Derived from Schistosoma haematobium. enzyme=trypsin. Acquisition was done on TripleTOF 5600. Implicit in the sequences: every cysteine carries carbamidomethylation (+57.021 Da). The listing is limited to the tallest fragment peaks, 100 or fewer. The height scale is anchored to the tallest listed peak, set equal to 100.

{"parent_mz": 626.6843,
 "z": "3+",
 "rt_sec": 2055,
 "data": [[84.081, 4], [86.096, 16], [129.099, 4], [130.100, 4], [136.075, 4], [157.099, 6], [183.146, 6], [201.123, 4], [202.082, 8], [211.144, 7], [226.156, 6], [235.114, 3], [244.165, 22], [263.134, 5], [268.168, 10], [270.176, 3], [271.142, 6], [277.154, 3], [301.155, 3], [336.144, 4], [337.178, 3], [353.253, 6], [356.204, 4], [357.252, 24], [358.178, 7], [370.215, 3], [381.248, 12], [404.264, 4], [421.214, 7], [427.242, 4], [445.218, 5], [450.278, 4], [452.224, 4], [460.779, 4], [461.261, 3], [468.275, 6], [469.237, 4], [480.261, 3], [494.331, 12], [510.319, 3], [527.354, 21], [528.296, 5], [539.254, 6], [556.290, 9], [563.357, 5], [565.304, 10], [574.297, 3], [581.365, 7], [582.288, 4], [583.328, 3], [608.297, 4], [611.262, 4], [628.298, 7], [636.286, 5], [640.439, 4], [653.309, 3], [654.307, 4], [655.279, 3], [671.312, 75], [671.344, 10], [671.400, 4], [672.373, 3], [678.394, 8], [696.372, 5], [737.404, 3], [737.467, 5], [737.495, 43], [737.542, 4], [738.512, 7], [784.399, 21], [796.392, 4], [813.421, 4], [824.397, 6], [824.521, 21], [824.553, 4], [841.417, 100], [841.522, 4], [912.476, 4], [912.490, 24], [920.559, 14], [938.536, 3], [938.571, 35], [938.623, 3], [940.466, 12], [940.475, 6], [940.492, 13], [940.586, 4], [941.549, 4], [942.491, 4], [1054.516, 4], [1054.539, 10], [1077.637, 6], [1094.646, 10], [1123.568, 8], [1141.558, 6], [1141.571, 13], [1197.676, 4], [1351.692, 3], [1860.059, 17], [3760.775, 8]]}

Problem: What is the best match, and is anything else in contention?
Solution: {"RVNGEDIGVNSPIGILPK": "99%"}

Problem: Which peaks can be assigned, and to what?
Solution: [(244.17, "y(2)"), (357.25, "y(3)"), (527.35, "y(5)"), (640.44, "y(6)"), (737.50, "y(7)"), (824.52, "y(8)"), (938.57, "y(9)"), (1094.65, "y(11)"), (370.22, "b(3)"), (427.24, "b(4)"), (556.29, "b(5)"), (671.31, "b(6)"), (784.40, "b(7)"), (841.42, "b(8)"), (421.21, "b(8)^2"), (940.49, "b(9)"), (1054.54, "b(10)"), (1141.56, "b(11)"), (1351.69, "b(13)"), (226.16, "y(2)-H2O"), (510.32, "y(5)-NH3"), (920.56, "y(9)-H2O"), (460.78, "y(9)-H2O^2"), (1077.64, "y(11)-NH3"), (539.25, "b(5)-NH3"), (653.31, "b(6)-H2O"), (824.40, "b(8)-NH3"), (1123.57, "b(11)-H2O"), (813.42, "a(8)"), (912.49, "a(9)"), (157.10, "int(GV)"), (202.08, "int(NS)"), (211.14, "int(PI)"), (268.17, "int(PIG)"), (271.14, "int(VNG)"), (381.25, "int(PIGI)"), (494.33, "int(PIGIL)"), (84.08, "imm K-NH3"), (86.10, "imm L/I")]